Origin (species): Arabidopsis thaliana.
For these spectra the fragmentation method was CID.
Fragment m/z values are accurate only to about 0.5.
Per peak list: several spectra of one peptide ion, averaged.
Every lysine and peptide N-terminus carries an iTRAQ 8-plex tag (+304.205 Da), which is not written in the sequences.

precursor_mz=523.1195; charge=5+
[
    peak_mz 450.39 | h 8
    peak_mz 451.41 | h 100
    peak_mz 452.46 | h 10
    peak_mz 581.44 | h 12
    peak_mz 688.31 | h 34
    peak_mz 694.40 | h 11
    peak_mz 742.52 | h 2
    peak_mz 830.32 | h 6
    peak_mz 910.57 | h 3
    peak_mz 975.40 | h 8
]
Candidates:
#1 VIEEPLIHTFSLPPALVK [about even, 60%]
Ions assigned: 451.41 (y1 +K), 742.52 (b10^2), 452.46 (y1 iso1)